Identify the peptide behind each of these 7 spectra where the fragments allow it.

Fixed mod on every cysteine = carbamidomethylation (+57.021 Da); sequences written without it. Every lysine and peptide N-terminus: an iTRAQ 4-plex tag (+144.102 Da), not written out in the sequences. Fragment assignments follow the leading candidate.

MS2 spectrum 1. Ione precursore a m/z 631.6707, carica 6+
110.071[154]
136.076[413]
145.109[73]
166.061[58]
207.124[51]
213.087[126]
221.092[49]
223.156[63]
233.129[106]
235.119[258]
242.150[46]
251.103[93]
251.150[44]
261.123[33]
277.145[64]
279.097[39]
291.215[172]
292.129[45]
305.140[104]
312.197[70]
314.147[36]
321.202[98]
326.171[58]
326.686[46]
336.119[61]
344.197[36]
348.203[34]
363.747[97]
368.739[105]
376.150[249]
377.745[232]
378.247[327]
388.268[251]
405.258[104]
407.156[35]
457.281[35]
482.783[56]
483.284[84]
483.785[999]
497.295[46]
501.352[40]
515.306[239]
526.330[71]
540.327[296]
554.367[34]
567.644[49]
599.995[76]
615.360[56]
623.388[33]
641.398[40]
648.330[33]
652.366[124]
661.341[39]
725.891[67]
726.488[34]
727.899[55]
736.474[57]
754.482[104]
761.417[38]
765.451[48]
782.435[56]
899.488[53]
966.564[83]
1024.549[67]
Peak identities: 291.22 -> y1 +K, 378.25 -> y2 +S, 515.31 -> y3 +H, 652.37 -> y4 +H, 326.69 -> y4++, 765.45 -> y5 +L, 1024.55 -> y7 +MQ, 725.89 -> y11++, 782.44 -> y12++ +I, 567.64 -> y13+++ +H, 899.49 -> y14++ +P, 600.00 -> y14+++, 554.37 -> b2 +KH, 641.40 -> b3 +S, 321.20 -> b3++, 754.48 -> b4 +L, 377.75 -> b4++, 966.56 -> b6 +PD, 483.79 -> b6++, 540.33 -> b7++ +L, 727.90 -> b10++ +PYD, 497.30 -> y3-H2O, 623.39 -> b3-H2O, 312.20 -> b3-H2O++, 736.47 -> b4-H2O, 368.74 -> b4-H2O++, 726.49 -> a4, 207.12 -> internal PH-CO, 213.09 -> internal PD, 221.09 -> internal YG, 223.16 -> internal HI-CO, 233.13 -> internal PY-CO, 235.12 -> internal PH, 242.15 -> internal QI, 251.10 -> internal YD-CO, 251.15 -> internal HI, 261.12 -> internal PY, 279.10 -> internal YD, 292.13 -> internal YGA, 314.15 -> internal NAQ, 326.17 -> internal LPD, 336.12 -> internal DYG, 348.20 -> internal PHI, 376.15 -> internal PYD, 407.16 -> internal DYGA, 661.34 -> internal PHINAQ, 110.07 -> immonium H, 136.08 -> immonium Y, 145.11 -> intact tag
Proposed sequence: KHSLPDLPYDYGALEPHINAQIMQLHHSK, 0.99

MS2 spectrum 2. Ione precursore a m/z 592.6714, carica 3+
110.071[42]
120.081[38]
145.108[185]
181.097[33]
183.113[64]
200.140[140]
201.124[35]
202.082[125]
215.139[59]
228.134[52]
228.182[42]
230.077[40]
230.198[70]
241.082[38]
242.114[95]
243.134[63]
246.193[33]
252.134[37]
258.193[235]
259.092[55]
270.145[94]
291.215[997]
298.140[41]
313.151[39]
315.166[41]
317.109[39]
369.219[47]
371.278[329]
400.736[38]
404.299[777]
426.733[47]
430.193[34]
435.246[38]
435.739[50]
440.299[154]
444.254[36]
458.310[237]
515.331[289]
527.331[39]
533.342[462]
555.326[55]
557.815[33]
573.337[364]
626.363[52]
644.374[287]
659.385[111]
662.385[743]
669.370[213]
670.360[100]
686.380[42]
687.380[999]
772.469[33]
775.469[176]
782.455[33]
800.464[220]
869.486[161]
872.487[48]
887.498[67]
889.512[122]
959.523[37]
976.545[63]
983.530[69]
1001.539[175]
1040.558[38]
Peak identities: 291.22 -> y1 +K, 404.30 -> y2 +L, 533.34 -> y3 +E, 662.39 -> y4 +E, 775.47 -> y5 +I, 889.51 -> y6 +N, 976.55 -> y7 +S, 258.19 -> b1 +I, 371.28 -> b2 +I, 458.31 -> b3 +S, 573.34 -> b4 +N[Deamidated], 687.38 -> b5 +N, 800.46 -> b6 +L, 887.50 -> b7 +S, 1001.54 -> b8 +N, 515.33 -> y3-H2O, 644.37 -> y4-H2O, 872.49 -> y6-NH3, 959.52 -> y7-NH3, 440.30 -> b3-H2O, 555.33 -> b4-H2O, 669.37 -> b5-H2O, 670.36 -> b5-NH3, 782.46 -> b6-H2O, 869.49 -> b7-H2O, 983.53 -> b8-H2O, 230.20 -> a1, 659.39 -> a5, 772.47 -> a6, 183.11 -> internal IS-H2O, 200.14 -> internal NL-CO, 201.12 -> internal IS, 202.08 -> internal SN, 215.14 -> internal IE-CO, 228.13 -> internal NL, 230.08 -> internal N[Deamidated]N, 241.08 -> internal EE-H2O, 243.13 -> internal IE, 259.09 -> internal EE, 315.17 -> internal NLS, 317.11 -> internal SN[Deamidated]N, 430.19 -> internal ISN[Deamidated]N, 145.11 -> intact tag
Proposed sequence: IISN[Deamidated]NLSNIEELK, 0.99

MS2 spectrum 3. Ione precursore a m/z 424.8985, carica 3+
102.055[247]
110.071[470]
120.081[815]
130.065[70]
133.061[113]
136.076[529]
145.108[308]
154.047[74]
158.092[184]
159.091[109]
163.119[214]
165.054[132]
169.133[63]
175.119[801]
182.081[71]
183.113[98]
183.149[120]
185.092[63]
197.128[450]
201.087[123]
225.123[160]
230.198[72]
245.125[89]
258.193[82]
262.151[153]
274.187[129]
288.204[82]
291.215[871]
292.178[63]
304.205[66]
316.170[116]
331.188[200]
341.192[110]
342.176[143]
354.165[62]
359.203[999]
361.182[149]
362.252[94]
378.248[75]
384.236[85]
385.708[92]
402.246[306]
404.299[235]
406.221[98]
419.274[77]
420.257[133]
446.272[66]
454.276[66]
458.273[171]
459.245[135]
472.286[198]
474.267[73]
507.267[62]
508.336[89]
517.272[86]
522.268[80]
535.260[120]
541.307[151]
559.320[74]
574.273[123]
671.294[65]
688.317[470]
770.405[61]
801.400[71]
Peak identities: 175.12 -> y1 +R, 262.15 -> y2 +S, 359.20 -> y3 +P, 472.29 -> y4 +L, 331.19 -> b1 +W, 459.25 -> b2 +Q, 574.27 -> b3 +N[Deamidated], 688.32 -> b4 +N, 801.40 -> b5 +L, 158.09 -> y1-NH3, 245.13 -> y2-NH3, 341.19 -> y3-H2O, 342.18 -> y3-NH3, 454.28 -> y4-H2O, 671.29 -> b4-NH3, 159.09 -> immonium W, 145.11 -> intact tag
Proposed sequence: WQN[Deamidated]NLLPSR, 0.95

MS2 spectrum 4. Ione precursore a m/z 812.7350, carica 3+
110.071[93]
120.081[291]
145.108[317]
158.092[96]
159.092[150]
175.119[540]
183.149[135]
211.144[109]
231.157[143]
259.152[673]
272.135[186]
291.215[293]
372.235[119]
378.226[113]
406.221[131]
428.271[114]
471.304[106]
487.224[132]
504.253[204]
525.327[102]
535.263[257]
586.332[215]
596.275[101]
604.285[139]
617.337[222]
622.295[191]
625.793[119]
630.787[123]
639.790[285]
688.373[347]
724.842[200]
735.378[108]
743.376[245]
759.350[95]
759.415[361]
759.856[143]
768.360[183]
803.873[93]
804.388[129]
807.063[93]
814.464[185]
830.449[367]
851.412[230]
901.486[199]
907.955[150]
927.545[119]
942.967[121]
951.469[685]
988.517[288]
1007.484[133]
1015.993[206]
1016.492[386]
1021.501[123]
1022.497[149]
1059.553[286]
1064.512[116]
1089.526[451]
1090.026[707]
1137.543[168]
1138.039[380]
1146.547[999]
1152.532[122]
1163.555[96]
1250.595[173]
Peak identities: nothing assigned
Proposed sequence: unidentified

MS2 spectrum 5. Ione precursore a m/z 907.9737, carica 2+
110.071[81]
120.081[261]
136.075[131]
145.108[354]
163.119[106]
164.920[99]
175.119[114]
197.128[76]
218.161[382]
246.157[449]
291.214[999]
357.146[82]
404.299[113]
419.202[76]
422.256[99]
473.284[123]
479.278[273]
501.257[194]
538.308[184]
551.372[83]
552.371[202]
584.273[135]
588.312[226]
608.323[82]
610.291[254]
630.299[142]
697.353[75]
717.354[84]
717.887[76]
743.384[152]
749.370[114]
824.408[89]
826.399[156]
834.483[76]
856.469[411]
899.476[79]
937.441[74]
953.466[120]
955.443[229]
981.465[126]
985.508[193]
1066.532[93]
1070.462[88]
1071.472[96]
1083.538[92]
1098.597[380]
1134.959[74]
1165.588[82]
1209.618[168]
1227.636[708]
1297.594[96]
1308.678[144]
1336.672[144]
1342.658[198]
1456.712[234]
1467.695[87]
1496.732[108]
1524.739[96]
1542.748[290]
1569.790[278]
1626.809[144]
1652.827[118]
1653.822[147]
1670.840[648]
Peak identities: 291.21 -> y1 +K, 422.26 -> y2 +M, 479.28 -> y3 +G, 630.30 -> y4 +E[Cation:Na], 743.38 -> y5 +I, 856.47 -> y6 +I, 985.51 -> y7 +E, 1098.60 -> y8 +L, 1227.64 -> y9 +E, 1342.66 -> y10 +D, 1456.71 -> y11 +N, 1569.79 -> y12 +L, 246.16 -> b1 +T, 473.28 -> b3 +LN, 588.31 -> b4 +D, 717.35 -> b5 +E, 1336.67 -> b10, 1524.74 -> b12 +GM, 1209.62 -> y9-H2O, 218.16 -> a1, 1308.68 -> a10, 1496.73 -> a12, 145.11 -> intact tag
Proposed sequence: TLNDELEIIEGMK plus a sodium ion in place of a proton (+21.982 Da), site not determined, 0.90

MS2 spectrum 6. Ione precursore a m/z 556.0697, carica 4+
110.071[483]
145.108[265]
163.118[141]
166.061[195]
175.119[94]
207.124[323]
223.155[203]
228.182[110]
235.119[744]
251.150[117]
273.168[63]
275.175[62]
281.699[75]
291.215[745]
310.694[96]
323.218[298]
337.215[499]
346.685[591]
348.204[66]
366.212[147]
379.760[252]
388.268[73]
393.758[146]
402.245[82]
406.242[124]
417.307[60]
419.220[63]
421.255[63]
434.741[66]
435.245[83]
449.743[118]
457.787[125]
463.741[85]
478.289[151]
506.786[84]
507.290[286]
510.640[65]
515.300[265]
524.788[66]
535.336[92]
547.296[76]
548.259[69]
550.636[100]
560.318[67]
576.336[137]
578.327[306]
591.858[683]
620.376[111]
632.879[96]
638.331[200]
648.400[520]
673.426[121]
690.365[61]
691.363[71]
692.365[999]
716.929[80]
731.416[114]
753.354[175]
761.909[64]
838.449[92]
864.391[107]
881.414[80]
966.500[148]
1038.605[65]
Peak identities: 291.22 -> y1 +K, 578.33 -> y4 +GTE, 591.86 -> y9++, 648.40 -> y10++ +I, 716.93 -> y11++ +H, 478.29 -> y11+++, 510.64 -> y12+++ +P, 417.31 -> b1 +K, 692.37 -> b3 +CD, 346.69 -> b3++, 463.74 -> b5++ +PH, 402.25 -> y2-H2O, 560.32 -> y4-H2O, 207.12 -> internal PH-CO, 223.16 -> internal HI-CO, 235.12 -> internal PH, 251.15 -> internal HI, 348.20 -> internal PHI, 421.26 -> internal HIGL, 110.07 -> immonium H, 145.11 -> intact tag
Proposed sequence: KCDPHIGLLHR[Dimethyl]GTEK, 0.85

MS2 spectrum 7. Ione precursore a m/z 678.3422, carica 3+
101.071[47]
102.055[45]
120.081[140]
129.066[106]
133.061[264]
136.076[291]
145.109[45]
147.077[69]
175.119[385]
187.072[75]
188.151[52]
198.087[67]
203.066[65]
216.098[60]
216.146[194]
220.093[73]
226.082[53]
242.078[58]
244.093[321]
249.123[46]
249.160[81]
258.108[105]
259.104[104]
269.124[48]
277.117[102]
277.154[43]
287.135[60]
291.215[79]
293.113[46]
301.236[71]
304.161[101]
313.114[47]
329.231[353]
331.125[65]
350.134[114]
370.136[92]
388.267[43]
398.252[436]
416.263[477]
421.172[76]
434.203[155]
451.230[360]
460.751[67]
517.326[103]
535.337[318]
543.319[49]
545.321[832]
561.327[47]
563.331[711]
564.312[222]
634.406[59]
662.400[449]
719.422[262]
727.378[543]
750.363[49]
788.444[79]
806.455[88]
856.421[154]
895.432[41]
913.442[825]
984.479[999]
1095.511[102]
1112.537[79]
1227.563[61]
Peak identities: 175.12 -> y1 +R, 304.16 -> y2 +E, 451.23 -> y3 +F, 564.31 -> y4 +I, 727.38 -> y5 +Y, 856.42 -> y6 +E, 913.44 -> y7 +G, 984.48 -> y8 +A, 1112.54 -> y9 +Q, 1227.56 -> y10 +N[Deamidated], 216.15 -> b1 +A, 329.23 -> b2 +I, 416.26 -> b3 +S, 563.33 -> b4 +F, 662.40 -> b5 +V, 719.42 -> b6 +G, 806.46 -> b7 +S, 287.14 -> y2-NH3, 434.20 -> y3-NH3, 895.43 -> y7-H2O, 1095.51 -> y9-NH3, 398.25 -> b3-H2O, 545.32 -> b4-H2O, 788.44 -> b7-H2O, 188.15 -> a1, 301.24 -> a2, 388.27 -> a3, 535.34 -> a4, 634.41 -> a5, 129.07 -> internal AG, 187.07 -> internal GE, 203.07 -> internal SN[Deamidated], 216.10 -> internal N[Deamidated]Q-CO, 244.09 -> internal N[Deamidated]Q, 249.12 -> internal FE-CO, 249.16 -> internal YI-CO, 258.11 -> internal AGE, 277.12 -> internal FE, 277.15 -> internal YI, 293.11 -> internal EY, 313.11 -> internal SN[Deamidated]Q-H2O, 331.13 -> internal SN[Deamidated]Q, 350.13 -> internal GEY, 421.17 -> internal AGEY, 101.07 -> immonium Q, 102.06 -> immonium E, 120.08 -> immonium F, 136.08 -> immonium Y, 145.11 -> intact tag
Proposed sequence: AISFVGSN[Deamidated]QAGEYIFER, 0.80 / AISFVGSNQAGEYIFER at M+1, 0.15

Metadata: This sample is of Mus musculus origin. The sample: material: sperm; itraq mix: Cmtm4 knockout and wild type. Proteins were subjected to digestion with trypsin. Source instrument: Q Exactive.